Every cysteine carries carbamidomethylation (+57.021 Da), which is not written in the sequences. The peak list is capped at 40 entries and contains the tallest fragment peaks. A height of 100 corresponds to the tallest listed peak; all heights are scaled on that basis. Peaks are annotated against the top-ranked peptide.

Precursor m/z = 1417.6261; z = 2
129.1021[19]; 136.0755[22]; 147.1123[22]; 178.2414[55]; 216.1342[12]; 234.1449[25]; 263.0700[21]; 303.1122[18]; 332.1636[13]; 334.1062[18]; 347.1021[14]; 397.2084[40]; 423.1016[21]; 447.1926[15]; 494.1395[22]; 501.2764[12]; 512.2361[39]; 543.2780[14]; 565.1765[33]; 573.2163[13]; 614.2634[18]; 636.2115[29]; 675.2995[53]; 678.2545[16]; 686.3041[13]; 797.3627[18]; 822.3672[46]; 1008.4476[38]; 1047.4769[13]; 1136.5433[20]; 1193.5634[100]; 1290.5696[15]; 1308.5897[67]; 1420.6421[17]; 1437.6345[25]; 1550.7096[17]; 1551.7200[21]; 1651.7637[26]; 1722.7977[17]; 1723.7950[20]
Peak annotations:
y9 1193.5634
y10 1308.5897
y5 675.2995
y6 822.3672
y3 397.2084
y4 512.2361
y7 1008.4476
y13 1651.7637
y2 234.1449
y11 1437.6345
internal AM[+15.9949]DC 494.1395
imm Y 136.0755
y1 147.1123
y12 isotope 1551.7200
internal M[+15.9949]DC 423.1016
internal M[+15.9949]D 263.0700
y8 1136.5433
y14 isotope 1723.7950
y1-H2O 129.1021
internal AM[+15.9949]D 334.1062
b6-CH4SO 614.2634
internal CAA 303.1122
y12 1550.7096
y14 1722.7977
b6 678.2545
b4 447.1926
y10-H2O 1290.5696
internal DCA 347.1021
b3 332.1636
y2-H2O 216.1342
First choice: IAM[+15.9949]DCAASEFATLEN[+0.9840]GKWFYDYSK (confident)
Modifications: oxidation on M3 and deamidation on N15 | Molecular formula: C127H180N28O42S2 | Calculated mass: 2833.2251 Da | Precursor mass error: +4.4 ppm | Explained intensity: 79% | Cleavages seen: 17 of 23 | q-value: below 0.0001 | Neutral mass: 2833.238 Da

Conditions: Origin (species): Prevotella intermedia ATCC 25611 = DSM 20706. Experimental condition: strain: ATCC 25611; medium: brain-heart infusion and tryptic soy broth with hemin, vitamin K and cysteine; time: 24 h growth. Peptides were produced with trypsin as the protease. What were the spectra measured on? Orbitrap Fusion Lumos.